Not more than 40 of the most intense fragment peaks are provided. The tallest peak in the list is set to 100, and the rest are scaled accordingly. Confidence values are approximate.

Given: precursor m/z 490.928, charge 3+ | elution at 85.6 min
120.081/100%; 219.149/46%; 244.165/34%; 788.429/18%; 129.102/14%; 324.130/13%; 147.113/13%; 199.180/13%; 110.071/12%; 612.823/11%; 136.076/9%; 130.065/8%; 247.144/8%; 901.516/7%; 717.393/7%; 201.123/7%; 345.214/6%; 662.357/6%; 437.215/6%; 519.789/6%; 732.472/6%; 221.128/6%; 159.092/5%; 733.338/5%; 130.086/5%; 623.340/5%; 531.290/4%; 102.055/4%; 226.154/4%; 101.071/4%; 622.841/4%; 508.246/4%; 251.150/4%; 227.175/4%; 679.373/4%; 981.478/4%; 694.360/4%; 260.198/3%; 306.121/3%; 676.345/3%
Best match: FVADHLASVWTPK
P(correct): 99%
Not ruled out: none close
Chemical formula: C70H103N17O18
Bond coverage: 10 of 12
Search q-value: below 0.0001
Measured neutral mass: 1469.762 Da
Residues the ladder does not order: A3-D4, S8-V9
Annotated peaks:
110.071 imm H
120.081 imm F
129.102 y1-H2O
130.086 y1-NH3
147.113 y1
159.092 imm W
219.149 a2
226.154 y2-H2O
244.165 y2
247.144 b2
251.150 int. HL
324.130 int. ADH
345.214 y3
437.215 int. ADHL
519.789 y9^2+
531.290 y4
612.823 y11^2+
662.357 y12^2+
717.393 y6
788.429 y7
901.516 y8

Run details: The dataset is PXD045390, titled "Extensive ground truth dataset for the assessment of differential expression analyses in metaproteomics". Proteins were proteolysed with trypsin. The peptide ions were fragmented by HCD; the mass spectrometer was Orbitrap Exploris 480.